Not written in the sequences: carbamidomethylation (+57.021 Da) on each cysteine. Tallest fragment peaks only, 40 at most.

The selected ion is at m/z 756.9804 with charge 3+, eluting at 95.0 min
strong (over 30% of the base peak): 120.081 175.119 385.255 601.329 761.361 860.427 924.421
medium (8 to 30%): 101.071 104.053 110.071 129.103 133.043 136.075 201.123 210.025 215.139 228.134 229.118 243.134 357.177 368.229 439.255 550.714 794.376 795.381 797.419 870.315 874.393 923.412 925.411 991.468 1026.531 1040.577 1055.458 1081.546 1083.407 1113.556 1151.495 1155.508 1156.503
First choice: QWHEECFTCMVCSEPIR
Reliability: 99%
Next best: none
Calculated mass: 2267.9221 Da
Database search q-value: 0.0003
Protein: Uncharacterized protein (DPMN_053199, A0A9D4HQ08)
Residues: 375-391
Order not shown by the fragments: Q1-C6, F7-T8, S13-E14, P15-I16
Matched peaks:
175.12: y1
385.26: y3
601.33: y5
761.36: y6
860.43: y7
991.47: y8
1151.50: y9
870.32: b6
368.23: y3-NH3
550.71: b8-H2O++
101.07: a1
104.05: M immonium
110.07: H immonium
120.08: F immonium
133.04: C(cam) immonium

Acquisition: The sample derives from Dreissena rostriformis bugensis. Sample details: material: digestive gland. Digestion was done with trypsin. The data come from Q Exactive HF-X.